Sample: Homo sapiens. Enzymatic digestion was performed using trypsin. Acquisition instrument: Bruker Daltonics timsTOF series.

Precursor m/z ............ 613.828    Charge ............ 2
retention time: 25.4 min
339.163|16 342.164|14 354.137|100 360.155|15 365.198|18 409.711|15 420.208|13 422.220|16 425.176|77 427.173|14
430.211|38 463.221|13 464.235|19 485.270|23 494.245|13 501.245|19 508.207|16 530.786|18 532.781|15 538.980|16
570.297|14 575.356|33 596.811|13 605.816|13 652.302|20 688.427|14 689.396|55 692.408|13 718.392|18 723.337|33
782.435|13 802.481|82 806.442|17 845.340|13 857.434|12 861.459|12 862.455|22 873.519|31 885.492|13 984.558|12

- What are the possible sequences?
  [Gln->pyro-Glu]-QNQALNAMLIK
Reliability: 0.99

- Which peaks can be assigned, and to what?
  354.137 = b3; 425.176 = b4; 430.211 = int(LNAM); 575.356 = y5; 652.302 = b6; 689.396 = y6; 723.337 = b7; 802.481 = y7; 873.519 = y8; 984.558 = y9-NH3